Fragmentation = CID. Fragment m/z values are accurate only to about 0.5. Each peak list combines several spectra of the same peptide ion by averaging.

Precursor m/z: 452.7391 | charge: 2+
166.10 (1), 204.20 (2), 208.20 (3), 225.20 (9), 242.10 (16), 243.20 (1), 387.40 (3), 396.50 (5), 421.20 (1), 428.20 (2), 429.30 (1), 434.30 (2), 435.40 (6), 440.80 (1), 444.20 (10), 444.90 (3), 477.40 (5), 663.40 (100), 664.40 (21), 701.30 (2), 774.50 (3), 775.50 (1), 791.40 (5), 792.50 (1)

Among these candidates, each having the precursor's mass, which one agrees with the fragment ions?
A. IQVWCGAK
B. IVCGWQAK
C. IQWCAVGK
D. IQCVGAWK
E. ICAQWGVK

(C)

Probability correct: 0.98
Fragment matches:
204.20,y2
225.20,b2-NH3
242.10,b2
396.50,y7^2+
428.20,b3
477.40,y5
663.40,y6
664.40,y6 M+1
774.50,y7-NH3
775.50,y7-NH3 M+1
791.40,y7
792.50,y7 M+1